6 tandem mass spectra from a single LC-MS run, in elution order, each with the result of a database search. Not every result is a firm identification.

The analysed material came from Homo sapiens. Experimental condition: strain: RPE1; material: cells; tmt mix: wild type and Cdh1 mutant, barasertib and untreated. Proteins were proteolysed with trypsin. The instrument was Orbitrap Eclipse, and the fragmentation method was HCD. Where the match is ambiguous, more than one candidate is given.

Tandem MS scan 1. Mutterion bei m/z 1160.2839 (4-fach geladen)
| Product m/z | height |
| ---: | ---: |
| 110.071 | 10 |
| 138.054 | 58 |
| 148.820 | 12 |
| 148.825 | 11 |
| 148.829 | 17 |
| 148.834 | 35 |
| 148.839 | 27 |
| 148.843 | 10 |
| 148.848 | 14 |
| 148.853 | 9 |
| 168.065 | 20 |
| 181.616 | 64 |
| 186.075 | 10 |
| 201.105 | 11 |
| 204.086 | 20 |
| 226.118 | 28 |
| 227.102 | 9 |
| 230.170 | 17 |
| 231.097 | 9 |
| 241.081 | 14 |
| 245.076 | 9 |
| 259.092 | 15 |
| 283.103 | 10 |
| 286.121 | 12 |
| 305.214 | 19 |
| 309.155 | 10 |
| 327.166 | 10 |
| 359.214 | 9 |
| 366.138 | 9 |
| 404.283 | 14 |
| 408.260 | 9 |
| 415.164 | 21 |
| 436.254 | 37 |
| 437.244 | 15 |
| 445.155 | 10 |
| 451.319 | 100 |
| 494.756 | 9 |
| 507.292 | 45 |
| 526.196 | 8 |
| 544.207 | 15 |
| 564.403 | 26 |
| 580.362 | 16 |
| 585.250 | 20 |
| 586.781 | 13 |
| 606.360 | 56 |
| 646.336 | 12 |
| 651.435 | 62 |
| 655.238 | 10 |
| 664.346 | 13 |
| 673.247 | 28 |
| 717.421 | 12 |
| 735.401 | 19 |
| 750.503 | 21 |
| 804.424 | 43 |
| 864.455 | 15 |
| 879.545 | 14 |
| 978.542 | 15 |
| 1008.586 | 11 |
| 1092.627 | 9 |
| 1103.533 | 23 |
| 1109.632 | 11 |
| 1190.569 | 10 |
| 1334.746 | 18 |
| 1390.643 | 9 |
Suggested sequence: (tmtpro)-MAVES(ph)PSDSAENGQQIMDEPMGEEEINPQTEEVSIK(tmtpro) selected as M+1
ID confidence: likely
Other candidates: none in contention
Precursor neutral mass: 4637.106 Da (M+1 peak)
Fragment annotation: internal PQ 226.118, internal EP 227.102, internal TE 231.097, internal EE-H2O 241.081, internal DE 245.076, internal EE 259.092, internal PMG 286.121, whole tag 305.214, internal PQT-H2O 309.155, internal PQT 327.166, a1 408.260, internal EPMG 415.164, b1 436.254, internal GEEE 445.155, y1 451.319, b2 507.292, internal PMGEE 544.207, y2 564.403, internal PQTEE 585.250, b3 606.360, y3 651.435, internal PMGEEE 673.247, b4 735.401, y4 750.503, b5-H3PO4 804.424, y5 879.545, y6 1008.586, b8-H3PO4 1103.533, y7 1109.632, b9-H3PO4 1190.569, y9 1334.746, b11-H3PO4 1390.643

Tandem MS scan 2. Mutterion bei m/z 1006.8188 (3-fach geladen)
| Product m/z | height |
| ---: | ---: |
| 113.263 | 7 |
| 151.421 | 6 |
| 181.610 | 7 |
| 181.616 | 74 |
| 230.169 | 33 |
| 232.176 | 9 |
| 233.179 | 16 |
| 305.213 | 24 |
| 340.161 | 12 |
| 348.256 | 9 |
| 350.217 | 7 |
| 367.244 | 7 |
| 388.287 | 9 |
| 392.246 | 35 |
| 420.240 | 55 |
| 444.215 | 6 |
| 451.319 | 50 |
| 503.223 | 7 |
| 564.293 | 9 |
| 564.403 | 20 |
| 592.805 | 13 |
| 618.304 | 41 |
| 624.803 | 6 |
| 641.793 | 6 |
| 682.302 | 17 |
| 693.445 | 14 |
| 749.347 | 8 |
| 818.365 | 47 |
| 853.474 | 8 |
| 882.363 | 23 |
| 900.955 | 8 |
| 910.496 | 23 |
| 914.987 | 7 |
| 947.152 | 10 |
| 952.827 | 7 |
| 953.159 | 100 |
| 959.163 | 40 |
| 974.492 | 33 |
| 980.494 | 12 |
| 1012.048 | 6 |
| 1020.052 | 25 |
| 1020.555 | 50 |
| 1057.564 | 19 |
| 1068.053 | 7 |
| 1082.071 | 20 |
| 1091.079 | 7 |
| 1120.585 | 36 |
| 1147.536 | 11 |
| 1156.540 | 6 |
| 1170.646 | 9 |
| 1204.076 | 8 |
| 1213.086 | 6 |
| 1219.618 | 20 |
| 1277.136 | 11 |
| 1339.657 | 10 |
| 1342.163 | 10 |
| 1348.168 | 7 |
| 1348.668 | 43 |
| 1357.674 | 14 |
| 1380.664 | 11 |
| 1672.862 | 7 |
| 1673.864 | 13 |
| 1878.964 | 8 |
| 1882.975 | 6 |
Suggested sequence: (tmtpro)-DM(ox)DMS(ph)PLRPQNYLFGC(cam)ELK(tmtpro)
ID confidence: confident
Other candidates: none in contention
Modifications: a TMTpro tag on the N-terminus, oxidation on M2, phosphorylation on S5, carbamidomethylation on C16 and a TMTpro tag on K19; Calculated monoisotopic mass: 3017.4347 Da; Intensity explained: 40%; Precursor neutral mass: 3017.435 Da
Fragment annotation: whole tag 305.213, internal PQN 340.161, internal PLR 367.244, a1 392.246, b1 420.240, y1 451.319, internal PQNY 503.223, y2 564.403, b3-CH4SO 618.304, b8-H3PO4 2+ 624.803, b3 682.302, y3 693.445, b4-CH4SO 749.347, y4 853.474, b5-H3PO4 882.363, y5 910.496, y12 2+ 914.987, y14 2+ 1020.052, y14 2+ isotope 1020.555, y6 1057.564, y7 1170.646, y11 1672.862, y11 isotope 1673.864

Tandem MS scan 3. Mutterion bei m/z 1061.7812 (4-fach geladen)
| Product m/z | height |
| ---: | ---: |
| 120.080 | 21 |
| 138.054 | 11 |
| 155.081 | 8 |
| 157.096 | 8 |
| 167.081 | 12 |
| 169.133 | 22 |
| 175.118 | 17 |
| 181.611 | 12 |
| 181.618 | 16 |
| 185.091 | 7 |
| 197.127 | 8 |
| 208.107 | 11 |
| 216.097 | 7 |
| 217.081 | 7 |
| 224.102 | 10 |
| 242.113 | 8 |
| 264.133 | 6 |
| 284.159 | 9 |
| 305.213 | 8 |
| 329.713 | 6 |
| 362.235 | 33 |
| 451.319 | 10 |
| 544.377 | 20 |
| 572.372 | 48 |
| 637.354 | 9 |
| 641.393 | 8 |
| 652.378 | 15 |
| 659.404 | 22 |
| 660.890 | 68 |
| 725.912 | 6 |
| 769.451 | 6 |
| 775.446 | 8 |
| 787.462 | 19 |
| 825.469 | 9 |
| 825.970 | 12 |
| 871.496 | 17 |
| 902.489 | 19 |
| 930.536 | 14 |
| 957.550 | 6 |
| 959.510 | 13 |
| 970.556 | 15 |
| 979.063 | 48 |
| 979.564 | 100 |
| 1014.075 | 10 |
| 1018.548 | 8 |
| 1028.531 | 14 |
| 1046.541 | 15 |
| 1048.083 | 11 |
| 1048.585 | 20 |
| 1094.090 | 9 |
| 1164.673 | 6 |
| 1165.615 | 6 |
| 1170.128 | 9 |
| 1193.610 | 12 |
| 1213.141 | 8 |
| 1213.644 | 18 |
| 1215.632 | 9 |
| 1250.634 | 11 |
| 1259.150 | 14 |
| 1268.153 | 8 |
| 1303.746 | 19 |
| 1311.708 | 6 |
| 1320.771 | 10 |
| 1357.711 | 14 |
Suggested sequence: (tmtpro)-GPLSQN(deam)GS(ph)FGPSPVSGGEC(cam)SPPLTVEPPVRPLSATLNR
ID confidence: probable
Other candidates: none in contention
Modifications: a TMTpro tag on the N-terminus, deamidation on N6, phosphorylation on S8 and carbamidomethylation on C19; Calculated monoisotopic mass: 4243.0945 Da; Intensity explained: 74%; Precursor neutral mass: 4243.096 Da
Fragment annotation: imm(F) 120.080, internal GP 155.081, internal PS-CO 157.096, internal PS-H2O 167.081, internal PV-CO 169.133, y1 175.118, internal PS 185.091, internal PV 197.127, internal SQ 216.097, internal GPS-H2O 224.102, internal GPS 242.113, internal SPV 284.159, whole tag 305.213, b1 362.235, a3 544.377, b3 572.372, internal PPLTVE 637.354, b4-H2O 641.393, y12-NH3 2+ 652.378, b4 659.404, y12 2+ 660.890, b5-H2O 769.451, b5 787.462, y15 2+ 825.469, y15 2+ isotope 825.970, y8 871.496, b6 902.489, y17 2+ 930.536, b7 959.510, y18-NH3 2+ 970.556, y18 2+ 979.063, y18 2+ isotope 979.564, y19-NH3 2+ 1014.075, b8-H3PO4 1028.531, y20-NH3 2+ 1094.090, y23-NH3 2+ 1215.632, y24-NH3 2+ 1259.150, y12-NH3 1303.746, y12 1320.771

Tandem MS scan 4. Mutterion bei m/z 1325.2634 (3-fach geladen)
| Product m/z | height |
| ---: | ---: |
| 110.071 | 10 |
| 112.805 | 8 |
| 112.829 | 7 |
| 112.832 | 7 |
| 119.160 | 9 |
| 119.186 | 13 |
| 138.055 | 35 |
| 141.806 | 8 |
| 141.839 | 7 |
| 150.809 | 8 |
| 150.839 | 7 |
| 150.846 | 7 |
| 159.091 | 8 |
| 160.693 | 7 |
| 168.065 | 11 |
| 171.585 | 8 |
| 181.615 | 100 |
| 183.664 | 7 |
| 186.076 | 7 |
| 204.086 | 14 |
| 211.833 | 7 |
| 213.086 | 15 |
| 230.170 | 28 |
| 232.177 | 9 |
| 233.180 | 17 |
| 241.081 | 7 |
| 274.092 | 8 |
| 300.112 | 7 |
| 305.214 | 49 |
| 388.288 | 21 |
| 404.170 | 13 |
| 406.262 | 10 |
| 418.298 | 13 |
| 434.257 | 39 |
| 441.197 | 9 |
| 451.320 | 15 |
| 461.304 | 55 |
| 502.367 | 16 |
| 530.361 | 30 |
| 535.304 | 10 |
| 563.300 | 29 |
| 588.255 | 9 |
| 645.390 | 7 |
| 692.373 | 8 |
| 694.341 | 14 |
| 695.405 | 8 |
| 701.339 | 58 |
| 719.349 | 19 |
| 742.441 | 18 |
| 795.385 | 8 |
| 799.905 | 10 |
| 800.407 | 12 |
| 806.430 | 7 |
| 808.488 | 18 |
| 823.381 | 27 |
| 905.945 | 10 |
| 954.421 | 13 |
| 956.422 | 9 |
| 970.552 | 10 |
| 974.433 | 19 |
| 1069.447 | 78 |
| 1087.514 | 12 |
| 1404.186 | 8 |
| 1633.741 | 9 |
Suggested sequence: (tmtpro)-EEMEMDPK(tmtpro)PDLDSDSWC(cam)LLGT(ph)DSC(cam)RPSL selected as M+2
ID confidence: unlikely
Other candidates: (tmtpro)-EEMEMDPK(tmtpro)PDLDSDSWC(cam)LLGTDSC(cam)RPS(ph)L selected as M+2 (unlikely); (tmtpro)-EEMEMDPK(tmtpro)PDLDSDSWC(cam)LLGTDS(ph)C(cam)RPSL selected as M+2 (unlikely)
Same sequence; the site is what is uncertain.
Precursor neutral mass: 3972.768 Da (M+2 peak)
Fragment annotation under the best match: imm(W) 159.091, whole tag 305.214, internal SC(cam)R 404.170, a1 406.262, b1 434.257, internal PDLD 441.197, a2 535.304, b2 563.300, internal DPK(tmtpro) 645.390, b3 694.341, y6-H2O 701.339, y6 719.349, internal DPK(tmtpro)P 742.441, a4 795.385, b8 2+ 799.905, b8 2+ isotope 800.407, b4 823.381, b10 2+ 905.945, b5 954.421, internal PK(tmtpro)PDLD 970.552, y9-H3PO4 974.433, b6 1069.447, y10-H3PO4 1087.514, y14-H3PO4 1633.741

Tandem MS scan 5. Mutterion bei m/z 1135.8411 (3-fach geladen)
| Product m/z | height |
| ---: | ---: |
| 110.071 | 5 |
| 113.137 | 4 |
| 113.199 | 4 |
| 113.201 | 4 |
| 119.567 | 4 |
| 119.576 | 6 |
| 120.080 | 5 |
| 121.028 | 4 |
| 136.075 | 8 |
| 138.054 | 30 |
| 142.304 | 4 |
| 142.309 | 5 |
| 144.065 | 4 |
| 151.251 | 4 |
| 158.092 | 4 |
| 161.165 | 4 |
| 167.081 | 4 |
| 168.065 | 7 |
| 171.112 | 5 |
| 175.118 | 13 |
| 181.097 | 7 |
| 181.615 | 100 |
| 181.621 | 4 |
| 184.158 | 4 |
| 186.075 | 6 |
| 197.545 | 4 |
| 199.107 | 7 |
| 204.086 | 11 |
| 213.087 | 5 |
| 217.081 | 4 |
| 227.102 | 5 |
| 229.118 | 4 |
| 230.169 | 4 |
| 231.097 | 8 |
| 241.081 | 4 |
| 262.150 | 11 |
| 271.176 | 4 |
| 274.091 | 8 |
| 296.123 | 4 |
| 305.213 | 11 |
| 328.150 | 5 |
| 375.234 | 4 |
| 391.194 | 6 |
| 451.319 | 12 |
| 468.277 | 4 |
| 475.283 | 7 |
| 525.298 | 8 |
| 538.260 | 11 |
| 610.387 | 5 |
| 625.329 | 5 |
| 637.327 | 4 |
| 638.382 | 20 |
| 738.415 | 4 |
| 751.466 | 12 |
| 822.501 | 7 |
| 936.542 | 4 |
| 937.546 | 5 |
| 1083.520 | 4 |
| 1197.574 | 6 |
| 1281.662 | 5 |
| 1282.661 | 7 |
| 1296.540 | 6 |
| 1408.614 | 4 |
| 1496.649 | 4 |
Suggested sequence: (tmtpro)-YGLLANTEDPTEMASLDS(ph)DEETVFESR selected as M+2
ID confidence: possible
Other candidates: (tmtpro)-YGLLANTEDPTEMASLDSDEET(ph)VFESR selected as M+2 (unlikely); (tmtpro)-YGLLANTEDPTEMAS(ph)LDSDEETVFESR selected as M+2 (unlikely)
Same sequence; the site is what is uncertain.
Precursor neutral mass: 3404.501 Da (M+2 peak)
Fragment annotation under the best match: imm(F) 120.080, imm(Y) 136.075, y1-NH3 158.092, y1 175.118, y2 262.150, whole tag 305.213, internal PTE 328.150, y3 391.194, b1 468.277, b2 525.298, y4 538.260, a3 610.387, y5 637.327, b3 638.382, b4 751.466, b5 822.501, b6 936.542, b6 isotope 937.546, b9 1281.662, b9 isotope 1282.661, y12-H3PO4 1408.614

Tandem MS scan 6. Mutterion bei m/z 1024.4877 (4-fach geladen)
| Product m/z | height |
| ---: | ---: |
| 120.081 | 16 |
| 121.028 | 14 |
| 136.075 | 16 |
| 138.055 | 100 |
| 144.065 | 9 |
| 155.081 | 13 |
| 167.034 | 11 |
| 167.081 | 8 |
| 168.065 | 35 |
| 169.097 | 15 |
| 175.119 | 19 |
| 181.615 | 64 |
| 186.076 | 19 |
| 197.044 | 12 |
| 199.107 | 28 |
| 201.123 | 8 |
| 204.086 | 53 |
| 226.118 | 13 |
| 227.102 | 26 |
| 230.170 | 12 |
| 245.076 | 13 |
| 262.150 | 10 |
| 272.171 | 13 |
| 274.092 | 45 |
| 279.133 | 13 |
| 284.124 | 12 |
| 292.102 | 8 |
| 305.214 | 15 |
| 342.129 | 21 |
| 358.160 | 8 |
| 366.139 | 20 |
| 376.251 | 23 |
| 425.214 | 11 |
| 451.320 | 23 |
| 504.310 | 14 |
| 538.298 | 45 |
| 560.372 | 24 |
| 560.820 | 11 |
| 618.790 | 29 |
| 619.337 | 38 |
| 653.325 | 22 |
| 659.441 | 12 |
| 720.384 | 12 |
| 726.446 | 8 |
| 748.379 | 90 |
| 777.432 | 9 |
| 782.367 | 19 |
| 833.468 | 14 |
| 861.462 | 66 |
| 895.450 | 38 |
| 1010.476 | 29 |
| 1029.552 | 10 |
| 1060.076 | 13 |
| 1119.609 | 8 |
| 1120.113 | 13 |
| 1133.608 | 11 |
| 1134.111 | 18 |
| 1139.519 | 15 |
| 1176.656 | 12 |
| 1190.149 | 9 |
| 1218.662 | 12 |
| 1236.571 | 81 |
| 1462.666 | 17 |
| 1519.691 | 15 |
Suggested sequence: (tmtpro)-AQDEIPALS(ph)VSRPQTGLS(ph)FLGPEPEDLEDLYSR selected as M+1
ID confidence: possible
Other candidates: (tmtpro)-AQDEIPALS(ph)VSRPQT(ph)GLSFLGPEPEDLEDLYSR selected as M+1 (unlikely); (tmtpro)-AQDEIPALSVS(ph)RPQTGLS(ph)FLGPEPEDLEDLYSR selected as M+1 (unlikely); (tmtpro)-AQDEIPALSVS(ph)RPQT(ph)GLSFLGPEPEDLEDLYSR selected as M+1 (unlikely)
Same sequence; the site is what is uncertain.
Precursor neutral mass: 4093.922 Da (M+1 peak)
Fragment annotation under the best match: imm(F) 120.081, imm(Y) 136.075, internal GP 155.081, internal PA 169.097, y1 175.119, internal PE-CO 199.107, internal PQ 226.118, internal PE 227.102, internal DE 245.076, y2 262.150, internal GPE 284.124, whole tag 305.214, internal PED 342.129, internal DEI 358.160, b1 376.251, y3 425.214, b2 504.310, y4 538.298, y10 2+ 618.790, b3 619.337, y5 653.325, a4 720.384, b4 748.379, b12-H3PO4 2+ 777.432, y6 782.367, a5 833.468, b5 861.462, y7 895.450, y8 1010.476, b7 1029.552, y9 1139.519, y10 1236.571, y12 1462.666, y13 1519.691